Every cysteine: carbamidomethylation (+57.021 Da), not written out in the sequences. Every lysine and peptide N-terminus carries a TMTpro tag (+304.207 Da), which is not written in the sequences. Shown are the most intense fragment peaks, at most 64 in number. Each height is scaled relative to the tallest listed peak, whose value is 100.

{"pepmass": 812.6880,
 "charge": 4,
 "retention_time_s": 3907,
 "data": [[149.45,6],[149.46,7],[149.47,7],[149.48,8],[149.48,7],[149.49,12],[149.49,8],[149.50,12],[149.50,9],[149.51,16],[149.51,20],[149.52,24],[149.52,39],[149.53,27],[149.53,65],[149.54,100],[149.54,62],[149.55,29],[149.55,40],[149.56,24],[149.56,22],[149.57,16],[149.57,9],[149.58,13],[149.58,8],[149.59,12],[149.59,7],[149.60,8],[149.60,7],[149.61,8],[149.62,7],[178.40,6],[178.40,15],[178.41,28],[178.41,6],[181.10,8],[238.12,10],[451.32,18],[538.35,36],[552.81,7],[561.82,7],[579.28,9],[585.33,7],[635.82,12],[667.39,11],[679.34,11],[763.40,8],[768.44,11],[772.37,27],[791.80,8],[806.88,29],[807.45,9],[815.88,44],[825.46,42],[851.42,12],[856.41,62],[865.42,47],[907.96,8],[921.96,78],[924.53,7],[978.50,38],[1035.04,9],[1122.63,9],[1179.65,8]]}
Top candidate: AGWGSPCHLSGESVILLGPTVGTESK (confidence 0.99)
Molecular formula: C131[13C]14H233N33[15N]4O44S | Calculated monoisotopic mass: 3246.7204 Da | Precursor mass error: +0.8 ppm | Intensity explained: 42% | Cleavages seen: 17 of 25 | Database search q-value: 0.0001 | Organism: Homo sapiens | Observed mass: 3246.723 Da
Peak annotations: y1 451.32 | y2 538.35 | y8-H2O++ 552.81 | y8++ 561.82 | b8++ 579.28 | b9++ 635.82 | y3 667.39 | b10++ 679.34 | b5 763.40 | y4 768.44 | b12++ 772.37 | b13-H2O++ 806.88 | y5-H2O 807.45 | b13++ 815.88 | y5 825.46 | b14-H2O++ 856.41 | b14++ 865.42 | b15++ 921.96 | y6 924.53 | b16++ 978.50 | b17++ 1035.04 | y8 1122.63 | y9 1179.65

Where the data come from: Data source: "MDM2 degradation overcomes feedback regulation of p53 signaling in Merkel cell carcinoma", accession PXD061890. Organism of origin: Homo sapiens. Digest: trypsin. The measurements used Orbitrap Fusion Lumos as the mass spectrometer and HCD for fragmentation.